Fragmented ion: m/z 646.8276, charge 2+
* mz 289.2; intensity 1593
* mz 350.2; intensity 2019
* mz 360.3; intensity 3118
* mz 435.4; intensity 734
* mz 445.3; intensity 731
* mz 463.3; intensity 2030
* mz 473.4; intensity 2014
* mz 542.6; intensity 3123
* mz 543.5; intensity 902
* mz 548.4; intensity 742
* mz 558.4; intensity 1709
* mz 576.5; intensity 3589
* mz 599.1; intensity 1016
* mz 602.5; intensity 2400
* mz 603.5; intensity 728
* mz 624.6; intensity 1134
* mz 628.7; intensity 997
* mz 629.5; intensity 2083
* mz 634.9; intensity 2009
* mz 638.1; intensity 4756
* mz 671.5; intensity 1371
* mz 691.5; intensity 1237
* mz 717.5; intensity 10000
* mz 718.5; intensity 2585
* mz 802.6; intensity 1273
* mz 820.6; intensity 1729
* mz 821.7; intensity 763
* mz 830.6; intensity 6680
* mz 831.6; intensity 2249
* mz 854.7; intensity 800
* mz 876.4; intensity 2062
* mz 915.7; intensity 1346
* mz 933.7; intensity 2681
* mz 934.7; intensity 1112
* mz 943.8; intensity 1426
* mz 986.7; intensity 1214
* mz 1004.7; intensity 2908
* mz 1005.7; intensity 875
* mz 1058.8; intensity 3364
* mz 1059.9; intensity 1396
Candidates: {"SFDLLDEIANR": "99%"}
Theoretical neutral mass: 1291.6408 Da
Backbone bonds with an ion: 8 of 10
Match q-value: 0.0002
Observed mass: 1291.641 Da
What each peak is: y2 at 289.2, y3 at 360.3, y4 at 473.4, y5 at 602.5, y6 at 717.5, y7 at 830.6, y8 at 943.8, y9 at 1058.8, b3 at 350.2, b4 at 463.3, b5 at 576.5, b6 at 691.5, b7 at 820.6, b8 at 933.7, b9 at 1004.7, b4-H2O at 445.3, b5-H2O at 558.4, b7-H2O at 802.6, b8-H2O at 915.7, b9-H2O at 986.7, a4 at 435.4, a5 at 548.4, prec-H2O++ at 638.1, y6 iso1 at 718.5, b7 iso1 at 821.7, y7 iso1 at 831.6, b8 iso1 at 934.7, b9 iso1 at 1005.7, y9 iso1 at 1059.9

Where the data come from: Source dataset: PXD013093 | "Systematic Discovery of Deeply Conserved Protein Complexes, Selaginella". The biological material was derived from Selaginella moellendorffii. Recorded for this sample: run type: fraction series; material: green tissue; extract: native protein extract, size exclusion chromatography; fraction: SEC fraction 04. Protein cleavage by trypsin. The experiment used Orbitrap Fusion Lumos as its mass spectrometer. Low-resolution MS/MS; allow 0.5 m/z on fragment masses.